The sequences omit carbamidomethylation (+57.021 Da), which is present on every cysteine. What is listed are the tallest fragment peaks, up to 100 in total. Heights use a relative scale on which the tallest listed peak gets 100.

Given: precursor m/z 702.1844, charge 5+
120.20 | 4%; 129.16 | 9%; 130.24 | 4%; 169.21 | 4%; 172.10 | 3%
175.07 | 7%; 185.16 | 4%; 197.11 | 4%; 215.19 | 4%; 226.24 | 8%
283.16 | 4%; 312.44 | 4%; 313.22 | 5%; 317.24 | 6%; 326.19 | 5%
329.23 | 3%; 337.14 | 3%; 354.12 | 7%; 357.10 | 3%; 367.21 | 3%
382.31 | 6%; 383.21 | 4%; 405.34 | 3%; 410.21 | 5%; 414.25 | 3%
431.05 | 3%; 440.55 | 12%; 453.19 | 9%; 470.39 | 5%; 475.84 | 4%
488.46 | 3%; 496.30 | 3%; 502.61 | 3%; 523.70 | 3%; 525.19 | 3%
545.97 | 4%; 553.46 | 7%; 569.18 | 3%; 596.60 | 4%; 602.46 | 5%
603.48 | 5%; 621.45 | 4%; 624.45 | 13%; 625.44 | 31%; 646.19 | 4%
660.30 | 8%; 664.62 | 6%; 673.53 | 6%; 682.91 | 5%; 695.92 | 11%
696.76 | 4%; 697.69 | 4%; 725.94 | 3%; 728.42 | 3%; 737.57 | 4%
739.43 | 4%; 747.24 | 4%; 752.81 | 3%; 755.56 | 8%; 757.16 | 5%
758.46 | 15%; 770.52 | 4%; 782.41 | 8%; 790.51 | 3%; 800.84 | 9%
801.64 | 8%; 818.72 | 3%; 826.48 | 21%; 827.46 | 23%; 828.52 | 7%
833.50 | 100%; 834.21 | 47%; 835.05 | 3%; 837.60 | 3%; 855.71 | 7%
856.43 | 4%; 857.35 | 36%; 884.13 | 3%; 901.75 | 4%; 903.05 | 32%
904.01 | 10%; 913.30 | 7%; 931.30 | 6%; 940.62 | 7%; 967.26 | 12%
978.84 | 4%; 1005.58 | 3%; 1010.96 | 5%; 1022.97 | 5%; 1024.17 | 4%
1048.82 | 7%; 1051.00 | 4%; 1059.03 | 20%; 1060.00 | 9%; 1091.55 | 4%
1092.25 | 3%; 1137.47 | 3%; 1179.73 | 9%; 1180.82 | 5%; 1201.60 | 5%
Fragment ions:
y(3)	317.24
y(6)	673.53
y(9)	1048.82
y(10)	1179.73
y(19)++	1059.03
y(21)+++	758.46
y(23)+++	800.84
y(24)+++	833.50
b(8)	755.56
b(9)	826.48
y(1)-H2O	129.16
y(7)-H2O	770.52
y(24)-H2O+++	827.46
b(2)-H2O	185.16
b(7)-H2O	624.45
F immonium	120.20
y(10) iso1	1180.82
First choice: MAPVEGGLALAPGAGVALKPGGYHLMFLDLKDGLK
Confidence: 99%
Not ruled out: none
Modified residues: none
Elemental formula: C161H260N40O43S2
Intensity explained: 33%
From protein: DUF1775 domain-containing protein (KEC54_08050, A0AAX3WMQ2)
Protein positions: 273-307
Measured neutral mass: 3505.886 Da
Stretches of unproven order: M1-L8, L10-A11, G13-A14, G15-V16, A17-L25, F27-D29, L30-D32, G33-K35

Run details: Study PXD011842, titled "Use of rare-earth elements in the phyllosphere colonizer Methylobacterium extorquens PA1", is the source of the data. The material is from Methylorubrum extorquens PA1. Sample conditions: strain: PA1; material: bacterial cells; setting: in planta (Arabidopsis thaliana phyllosphere). The proteins had been digested by trypsin. Instrument used: Orbitrap Fusion. Fragmentation used: HCD. Low-resolution MS/MS; allow 0.5 m/z on fragment masses.